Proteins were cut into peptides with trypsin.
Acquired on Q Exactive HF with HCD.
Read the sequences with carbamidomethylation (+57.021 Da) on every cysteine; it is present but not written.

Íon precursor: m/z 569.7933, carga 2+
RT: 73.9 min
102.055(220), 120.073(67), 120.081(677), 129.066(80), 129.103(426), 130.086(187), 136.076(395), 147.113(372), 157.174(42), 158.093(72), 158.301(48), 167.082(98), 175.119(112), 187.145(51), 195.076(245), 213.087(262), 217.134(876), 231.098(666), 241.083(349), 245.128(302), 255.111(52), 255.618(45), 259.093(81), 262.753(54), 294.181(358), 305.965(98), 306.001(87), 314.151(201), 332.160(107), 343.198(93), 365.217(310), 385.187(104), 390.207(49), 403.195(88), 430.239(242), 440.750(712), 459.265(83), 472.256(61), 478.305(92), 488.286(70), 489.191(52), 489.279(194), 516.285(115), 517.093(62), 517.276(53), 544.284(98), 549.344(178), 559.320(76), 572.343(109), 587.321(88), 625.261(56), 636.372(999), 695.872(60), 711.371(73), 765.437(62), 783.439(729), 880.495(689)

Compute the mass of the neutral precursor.
1137.572 Da, calculated as (m/z − 1.00728) × 2.

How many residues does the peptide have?
10 residues.

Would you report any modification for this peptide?
Negative.

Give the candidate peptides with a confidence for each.
1. EEPFSALAFK 99%

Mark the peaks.
* 147.11 = y1
* 294.18 = y2
* 365.22 = y3
* 478.31 = y4
* 549.34 = y5
* 636.37 = y6
* 783.44 = y7
* 880.50 = y8
* 440.75 = y8²⁺
* 259.09 = b2
* 129.10 = y1-H2O
* 130.09 = y1-NH3
* 765.44 = y7-H2O
* 241.08 = b2-H2O
* 102.06 = a1
* 231.10 = a2
* 217.13 = internal-PF-CO
* 245.13 = internal-PF
* 314.15 = internal-PFS-H2O
* 332.16 = internal-PFS
* 343.20 = internal-SALA
* 403.20 = internal-PFSA
* 516.29 = internal-PFSAL
* 587.32 = internal-PFSALA
* 120.08 = imm. F